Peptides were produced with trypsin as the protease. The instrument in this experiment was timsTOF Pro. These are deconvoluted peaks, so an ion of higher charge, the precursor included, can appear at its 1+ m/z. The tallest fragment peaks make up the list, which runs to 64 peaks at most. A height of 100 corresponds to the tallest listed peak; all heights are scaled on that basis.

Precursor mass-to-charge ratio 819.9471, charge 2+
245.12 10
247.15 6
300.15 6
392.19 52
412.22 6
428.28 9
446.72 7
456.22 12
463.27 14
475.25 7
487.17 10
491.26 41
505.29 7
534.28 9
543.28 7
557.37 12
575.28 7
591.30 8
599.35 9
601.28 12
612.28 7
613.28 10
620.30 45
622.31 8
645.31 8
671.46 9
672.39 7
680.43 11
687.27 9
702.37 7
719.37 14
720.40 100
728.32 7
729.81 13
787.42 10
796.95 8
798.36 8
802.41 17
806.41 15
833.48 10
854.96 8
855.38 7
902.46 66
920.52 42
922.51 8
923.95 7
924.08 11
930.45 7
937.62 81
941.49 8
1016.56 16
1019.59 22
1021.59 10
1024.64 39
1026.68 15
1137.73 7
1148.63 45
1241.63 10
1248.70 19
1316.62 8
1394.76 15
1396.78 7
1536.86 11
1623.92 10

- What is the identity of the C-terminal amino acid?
  Arginine, i.e. R.

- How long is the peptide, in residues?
  Length: 14 residues.

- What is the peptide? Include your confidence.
  PFFVEVSLPYSVVR
Assignment confidence: firm

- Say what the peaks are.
  y6 (720.40), b3 (392.19), b5 (620.30), y10 (1148.63), y8 (920.52), b4 (491.26), y9 (1019.59), b9 (1016.56), b7 (806.41), y12 (1394.76), b6 (719.37), y7 (833.48), b2 (245.12), int. FV (247.15)

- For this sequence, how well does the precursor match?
  Using the theoretical m/z of 819.9481, one obtains an error of -1.3 ppm.

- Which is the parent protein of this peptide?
  Murinoglobulin-1 (Mug1, P28665), residues 793 to 806 (other genes whose proteins hold it: 2).

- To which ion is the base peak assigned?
  The ion y6 gives the peak at m/z 720.40; it corresponds to the last 6 residues (PYSVVR), charge 1+.

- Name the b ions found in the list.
  b2, b3, b4, b5, b6, b7 and b9.